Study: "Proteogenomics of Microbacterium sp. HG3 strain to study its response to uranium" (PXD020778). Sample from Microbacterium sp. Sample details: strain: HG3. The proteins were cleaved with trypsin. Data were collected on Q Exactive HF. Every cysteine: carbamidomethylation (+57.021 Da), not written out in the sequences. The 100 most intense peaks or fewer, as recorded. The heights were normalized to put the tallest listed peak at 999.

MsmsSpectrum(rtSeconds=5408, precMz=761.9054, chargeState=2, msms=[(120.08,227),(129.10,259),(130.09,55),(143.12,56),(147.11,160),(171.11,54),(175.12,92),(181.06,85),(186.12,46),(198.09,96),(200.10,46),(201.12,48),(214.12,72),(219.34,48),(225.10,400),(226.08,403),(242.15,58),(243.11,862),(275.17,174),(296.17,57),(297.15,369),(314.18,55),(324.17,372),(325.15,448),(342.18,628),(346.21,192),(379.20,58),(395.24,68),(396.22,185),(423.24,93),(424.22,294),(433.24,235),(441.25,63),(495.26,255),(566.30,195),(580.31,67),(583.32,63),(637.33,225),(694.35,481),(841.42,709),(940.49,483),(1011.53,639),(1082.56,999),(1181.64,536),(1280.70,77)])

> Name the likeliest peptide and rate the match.
1. QNVVAAVFGGFSAGAK - 99%

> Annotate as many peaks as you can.
immonium F 120.08 | y1-H2O 129.10 | y1-NH3 130.09 | internal VA-CO 143.12 | y1 147.11 | internal VA 171.11 | internal NV-CO 186.12 | internal AGA 200.10 | y2-NH3 201.12 | internal NV 214.12 | b2-H2O 225.10 | b2-NH3 226.08 | internal VAA 242.15 | b2 243.11 | y3 275.17 | a3 314.18 | b3-H2O 324.17 | b3-NH3 325.15 | b3 342.18 | y4 346.21 | b4-H2O 423.24 | b4-NH3 424.22 | y5 433.24 | b4 441.25 | b5-NH3 495.26 | b6-NH3 566.30 | y6 580.31 | b6 583.32 | y7 637.33 | y8 694.35 | y9 841.42 | y10 940.49 | y11 1011.53 | y12 1082.56 | y13 1181.64 | y14 1280.70

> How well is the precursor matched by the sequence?
m/z calculated: 761.9043. Resulting error: +1.5 ppm.

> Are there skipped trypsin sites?
The peptide contains none.

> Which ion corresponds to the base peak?
Identity of m/z 1082.56: y12 - the last 12 residues (AAVFGGFSAGAK), charge 1+.